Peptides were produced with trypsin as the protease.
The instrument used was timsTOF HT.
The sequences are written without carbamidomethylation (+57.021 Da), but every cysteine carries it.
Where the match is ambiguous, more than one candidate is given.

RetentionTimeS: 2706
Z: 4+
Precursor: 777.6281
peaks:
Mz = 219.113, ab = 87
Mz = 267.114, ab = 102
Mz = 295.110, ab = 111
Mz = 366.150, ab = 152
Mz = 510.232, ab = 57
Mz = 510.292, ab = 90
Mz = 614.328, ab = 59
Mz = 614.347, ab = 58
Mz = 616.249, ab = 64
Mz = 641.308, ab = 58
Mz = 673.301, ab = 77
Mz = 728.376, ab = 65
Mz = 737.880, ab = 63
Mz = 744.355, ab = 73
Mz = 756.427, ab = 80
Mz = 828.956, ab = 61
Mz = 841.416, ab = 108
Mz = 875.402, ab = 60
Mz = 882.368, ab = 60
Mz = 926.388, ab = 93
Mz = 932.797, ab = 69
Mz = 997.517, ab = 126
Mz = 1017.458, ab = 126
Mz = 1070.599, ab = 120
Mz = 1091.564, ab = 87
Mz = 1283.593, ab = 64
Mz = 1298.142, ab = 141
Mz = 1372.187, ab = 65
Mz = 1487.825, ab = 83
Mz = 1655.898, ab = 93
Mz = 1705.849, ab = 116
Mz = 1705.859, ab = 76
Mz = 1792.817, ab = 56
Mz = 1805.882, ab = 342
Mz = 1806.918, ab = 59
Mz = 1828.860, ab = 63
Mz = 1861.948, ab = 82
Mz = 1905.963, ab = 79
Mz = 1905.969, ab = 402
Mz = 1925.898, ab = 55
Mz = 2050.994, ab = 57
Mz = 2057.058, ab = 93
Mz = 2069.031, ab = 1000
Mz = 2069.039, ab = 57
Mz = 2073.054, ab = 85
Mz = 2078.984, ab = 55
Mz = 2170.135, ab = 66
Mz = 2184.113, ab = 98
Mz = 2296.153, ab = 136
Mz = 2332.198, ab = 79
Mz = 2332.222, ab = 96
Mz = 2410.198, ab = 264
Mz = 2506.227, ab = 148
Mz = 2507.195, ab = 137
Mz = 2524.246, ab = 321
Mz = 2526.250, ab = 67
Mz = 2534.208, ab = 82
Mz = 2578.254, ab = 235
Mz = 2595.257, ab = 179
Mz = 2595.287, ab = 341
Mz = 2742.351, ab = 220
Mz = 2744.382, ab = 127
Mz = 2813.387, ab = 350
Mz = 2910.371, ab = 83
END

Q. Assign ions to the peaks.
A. {"510.292": "y_4", "756.427": "y_6 +FV", "1070.599": "y_9 +GEK", "1705.849": "y_14", "1806.918": "y_15 +T", "1905.963": "y_16 +V", "2069.031": "y_17 +Y", "1091.564": "y_18^2 +I", "2296.153": "y_19 +N", "2410.198": "y_20 +N", "2524.246": "y_21 +N", "2595.287": "y_22 +A", "1298.142": "y_22^2", "2742.351": "y_23 +F", "2813.387": "y_24 +A", "295.110": "b_2 +YM", "366.150": "b_3 +A", "926.388": "b_8", "2506.227": "y_21-18", "2507.195": "y_21-17", "2578.254": "y_22-17", "1283.593": "b_11-18", "267.114": "a_2", "219.113": "AF internal"}

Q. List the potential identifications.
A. YMAFANNNIYVTNDKYDGEKFVSIYK [99%]

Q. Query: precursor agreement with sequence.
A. That is an error of +2.8 ppm, since the calculated m/z is 777.6259.

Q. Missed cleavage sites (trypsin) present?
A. 2, after K15 and K20.

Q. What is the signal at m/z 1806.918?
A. It is y_15 at m/z 1806.918: the last 15 residues (TNDKYDGEKFVSIYK), charge 1+.